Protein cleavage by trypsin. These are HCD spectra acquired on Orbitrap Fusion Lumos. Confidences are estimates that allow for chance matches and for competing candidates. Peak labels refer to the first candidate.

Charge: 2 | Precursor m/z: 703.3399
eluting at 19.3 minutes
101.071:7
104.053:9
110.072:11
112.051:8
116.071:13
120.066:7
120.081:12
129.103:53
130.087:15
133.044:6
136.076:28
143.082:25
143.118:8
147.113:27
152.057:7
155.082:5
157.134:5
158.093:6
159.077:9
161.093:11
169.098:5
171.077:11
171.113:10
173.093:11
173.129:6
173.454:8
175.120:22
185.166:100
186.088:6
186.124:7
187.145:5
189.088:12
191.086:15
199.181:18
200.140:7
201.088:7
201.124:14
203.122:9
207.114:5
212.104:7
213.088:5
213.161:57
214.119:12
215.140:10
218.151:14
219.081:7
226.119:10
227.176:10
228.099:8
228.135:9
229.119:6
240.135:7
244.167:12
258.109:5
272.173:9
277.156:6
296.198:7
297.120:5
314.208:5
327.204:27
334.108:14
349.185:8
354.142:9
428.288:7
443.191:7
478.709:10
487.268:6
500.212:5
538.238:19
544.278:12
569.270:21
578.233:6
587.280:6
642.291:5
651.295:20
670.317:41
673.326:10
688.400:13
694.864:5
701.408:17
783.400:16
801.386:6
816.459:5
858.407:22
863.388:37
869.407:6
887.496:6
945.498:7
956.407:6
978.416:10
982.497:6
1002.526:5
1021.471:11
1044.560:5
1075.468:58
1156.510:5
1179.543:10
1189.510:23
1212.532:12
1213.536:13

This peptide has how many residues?
It contains 14 residues.

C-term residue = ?
Lysine, symbol K.

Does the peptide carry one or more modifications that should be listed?
Negative.

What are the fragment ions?
147.113: y1, 218.151: y2, 688.400: y7, 816.459: y8, 887.496: y9, 219.081: b2, 334.108: b3, 129.103: y1-H2O, 130.087: y1-NH3, 200.140: y2-H2O, 201.124: y2-NH3, 314.208: y3-NH3, 191.086: a2, 101.071: imm Q, 104.053: imm M

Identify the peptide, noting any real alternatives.
SMDANAQGSVNIAK (very strong)

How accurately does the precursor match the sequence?
Against the calculated m/z of 703.3406, the error is -1.1 ppm.

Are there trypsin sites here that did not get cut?
No missed sites.

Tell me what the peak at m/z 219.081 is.
m/z 219.081 corresponds to b2, i.e. the first 2 residues (SM), charge 1+.